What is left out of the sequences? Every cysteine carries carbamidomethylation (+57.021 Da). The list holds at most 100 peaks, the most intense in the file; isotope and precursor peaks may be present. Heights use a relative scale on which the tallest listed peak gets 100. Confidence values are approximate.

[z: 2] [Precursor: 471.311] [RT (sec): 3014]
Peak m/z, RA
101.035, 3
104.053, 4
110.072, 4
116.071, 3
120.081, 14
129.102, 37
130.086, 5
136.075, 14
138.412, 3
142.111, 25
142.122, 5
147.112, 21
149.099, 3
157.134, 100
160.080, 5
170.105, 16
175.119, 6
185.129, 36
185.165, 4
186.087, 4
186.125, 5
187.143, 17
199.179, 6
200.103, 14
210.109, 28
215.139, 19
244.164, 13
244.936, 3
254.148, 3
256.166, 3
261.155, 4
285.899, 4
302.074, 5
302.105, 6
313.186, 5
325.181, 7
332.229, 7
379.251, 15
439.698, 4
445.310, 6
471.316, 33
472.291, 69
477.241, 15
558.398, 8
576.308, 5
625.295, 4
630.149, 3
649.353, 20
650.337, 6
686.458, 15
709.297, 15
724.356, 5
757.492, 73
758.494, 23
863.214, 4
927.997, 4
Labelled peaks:
147.11 → y1 +K
332.23 → y3 +GK
445.31 → y4 +L
558.40 → y5 +L
686.46 → y6 +Q
757.49 → y7 +A
379.25 → y7^2
185.13 → b2 +AI
256.17 → b3 +A
129.10 → y1-H2O
130.09 → y1-NH3
157.13 → a2
186.13 → int GK
200.10 → int AQ
313.19 → int IAQ
758.49 → y7 13C
Candidate peptides:
1. AIAQLLGKK (very high, 99%)
Modified residues: none
Formula: C43H80N12O11
Theoretical neutral mass: 940.6070 Da
Source protein: Glycerol phosphate lipoteichoic acid synthase (BSQ49_08720, A0A3S6QQC5)
Protein's organism: Liquorilactobacillus hordei

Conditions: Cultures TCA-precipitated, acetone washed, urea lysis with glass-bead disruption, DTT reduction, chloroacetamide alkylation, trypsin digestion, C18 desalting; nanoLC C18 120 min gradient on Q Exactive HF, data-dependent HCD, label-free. Conditions of this sample: organism: Liquorilactobacillus hordei; strain: TMW 1.1822; material: whole culture cells; treatment: none (single culture); time: 10 hour; medium: water kefir medium. The enzyme used for digestion was trypsin. Mass spectrometer Q Exactive HF, fragmentation HCD.